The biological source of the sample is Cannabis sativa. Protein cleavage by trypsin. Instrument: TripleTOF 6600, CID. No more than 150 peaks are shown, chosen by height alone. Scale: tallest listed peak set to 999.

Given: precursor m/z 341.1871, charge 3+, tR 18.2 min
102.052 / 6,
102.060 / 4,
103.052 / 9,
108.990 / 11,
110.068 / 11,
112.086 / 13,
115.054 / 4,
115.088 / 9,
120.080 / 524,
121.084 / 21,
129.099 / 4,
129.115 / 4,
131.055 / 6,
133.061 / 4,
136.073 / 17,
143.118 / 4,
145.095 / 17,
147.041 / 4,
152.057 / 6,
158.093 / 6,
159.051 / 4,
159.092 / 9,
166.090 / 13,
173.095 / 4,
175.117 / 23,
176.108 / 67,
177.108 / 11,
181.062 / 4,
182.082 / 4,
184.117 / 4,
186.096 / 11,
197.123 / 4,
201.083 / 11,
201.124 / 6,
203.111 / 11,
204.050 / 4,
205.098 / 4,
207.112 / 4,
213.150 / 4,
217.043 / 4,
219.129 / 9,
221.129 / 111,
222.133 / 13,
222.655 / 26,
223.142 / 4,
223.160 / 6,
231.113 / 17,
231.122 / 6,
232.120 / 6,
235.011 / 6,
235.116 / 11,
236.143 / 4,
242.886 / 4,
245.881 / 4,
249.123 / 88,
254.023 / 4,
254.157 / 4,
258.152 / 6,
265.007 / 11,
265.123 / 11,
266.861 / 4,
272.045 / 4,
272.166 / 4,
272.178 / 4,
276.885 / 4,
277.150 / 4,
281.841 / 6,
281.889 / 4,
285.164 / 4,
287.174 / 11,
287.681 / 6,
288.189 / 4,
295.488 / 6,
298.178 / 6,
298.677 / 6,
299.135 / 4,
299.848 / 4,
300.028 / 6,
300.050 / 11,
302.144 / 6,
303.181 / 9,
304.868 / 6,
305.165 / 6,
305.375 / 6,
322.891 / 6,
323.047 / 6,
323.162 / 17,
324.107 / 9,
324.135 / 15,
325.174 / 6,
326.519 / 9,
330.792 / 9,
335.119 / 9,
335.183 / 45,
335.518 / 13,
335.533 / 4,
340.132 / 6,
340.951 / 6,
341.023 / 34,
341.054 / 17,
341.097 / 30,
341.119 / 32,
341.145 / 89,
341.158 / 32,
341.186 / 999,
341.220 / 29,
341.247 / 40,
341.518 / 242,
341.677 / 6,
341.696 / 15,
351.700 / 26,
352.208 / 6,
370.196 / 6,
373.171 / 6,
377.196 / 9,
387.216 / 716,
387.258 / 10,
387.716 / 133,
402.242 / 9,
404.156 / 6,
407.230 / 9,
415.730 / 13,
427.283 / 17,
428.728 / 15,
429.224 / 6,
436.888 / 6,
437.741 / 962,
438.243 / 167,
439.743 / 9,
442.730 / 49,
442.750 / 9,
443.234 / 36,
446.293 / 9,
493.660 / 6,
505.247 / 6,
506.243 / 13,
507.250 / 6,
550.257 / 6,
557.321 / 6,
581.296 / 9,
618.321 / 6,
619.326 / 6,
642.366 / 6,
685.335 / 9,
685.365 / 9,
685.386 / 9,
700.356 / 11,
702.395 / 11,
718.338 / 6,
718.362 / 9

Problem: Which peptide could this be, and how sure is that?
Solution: FTAEELRR
Assignment confidence: confident, 99%
Next best: -

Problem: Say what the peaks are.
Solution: 112.086 imm(R-17); 120.080 imm(F); 121.084 imm(F) isotope; 129.115 imm(R); 158.093 y1-17; 175.117 y1; 221.129 a2; 222.133 a2 isotope; 222.655 y3^2+; 231.113 b2-18; 249.123 b2; 287.174 y4^2+; 302.144 b3-18; 335.183 prec-18^3+; 335.518 prec-18^3+ isotope; 341.186 prec^3+; 341.518 prec^3+ isotope; 351.700 y5^2+; 387.216 y6^2+; 387.716 y6^2+ isotope; 427.283 y3-17; 428.728 y7-18^2+; 429.224 y7-17^2+; 437.741 y7^2+; 438.243 y7^2+ isotope; 685.365 y5-17; 702.395 y5

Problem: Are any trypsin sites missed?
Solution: No cut occurred after R7, so the count is 1.

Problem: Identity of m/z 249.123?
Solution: That's b2 at m/z 249.123, in other words the first 2 residues (FT), charge 1+.